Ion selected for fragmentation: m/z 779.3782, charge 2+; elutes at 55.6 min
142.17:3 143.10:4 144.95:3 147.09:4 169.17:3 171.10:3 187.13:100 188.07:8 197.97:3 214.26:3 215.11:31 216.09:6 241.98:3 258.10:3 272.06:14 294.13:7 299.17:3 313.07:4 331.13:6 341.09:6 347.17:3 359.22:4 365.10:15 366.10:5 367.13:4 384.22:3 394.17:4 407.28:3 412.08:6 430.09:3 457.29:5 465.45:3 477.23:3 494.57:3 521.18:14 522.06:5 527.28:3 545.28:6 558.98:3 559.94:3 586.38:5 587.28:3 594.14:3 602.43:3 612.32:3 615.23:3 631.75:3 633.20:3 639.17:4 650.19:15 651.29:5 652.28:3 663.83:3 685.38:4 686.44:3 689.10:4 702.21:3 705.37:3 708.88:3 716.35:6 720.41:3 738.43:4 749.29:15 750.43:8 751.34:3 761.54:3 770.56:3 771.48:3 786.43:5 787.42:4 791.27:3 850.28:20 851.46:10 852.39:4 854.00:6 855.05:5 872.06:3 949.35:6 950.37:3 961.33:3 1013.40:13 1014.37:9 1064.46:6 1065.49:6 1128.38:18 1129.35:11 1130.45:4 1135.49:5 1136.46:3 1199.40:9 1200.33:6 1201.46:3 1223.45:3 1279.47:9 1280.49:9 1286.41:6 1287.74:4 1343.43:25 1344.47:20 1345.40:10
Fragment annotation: 147.09: y1, 294.13: y2, 365.10: y3, 521.18: y5, 650.19: y6, 749.29: y7, 850.28: y8, 1013.40: y9, 1128.38: y10, 1199.40: y11, 1286.41: y12, 1343.43: y13, 215.11: b2, 272.06: b3, 359.22: b4, 430.09: b5, 545.28: b6, 347.17: y3-18, 633.20: y6-17, 341.09: b4-18, 412.08: b5-18, 791.27: b8-18, 187.13: a2, 331.13: a4, 366.10: y3 M+1, 522.06: y5 M+1, 651.29: y6 M+1, 750.43: y7 M+1, 851.46: y8 M+1, 1014.37: y9 M+1, 1129.35: y10 M+1, 1200.33: y11 M+1, 1344.47: y13 M+1
Top hit: TLGSADYTVEGVAM[Oxidation]K
How sure: 0.99
Mods: oxidation on M14
Chemical formula: C66H108N16O25S
Calculated monoisotopic mass: 1556.7392 Da
Precursor mass error: +1.7 ppm
Backbone bonds with an ion: 12 of 14
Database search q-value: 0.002
Protein: Copper amine oxidase domain protein (HMPREF0389_01225, D6GSY8)
Species: Filifactor alocis
Residues the ladder does not order: T1-L2, G11-V12

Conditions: Sample source (organism): Filifactor alocis. Sample conditions: material: cells; medium: fastidious anaerobe agar; time: 3 days; extract: tryptic digest (PreOmics iST). Cleavage enzyme: trypsin. The instrument was Orbitrap Fusion, and the fragmentation method was HCD. The fragment scans are low resolution (about ±0.5 m/z).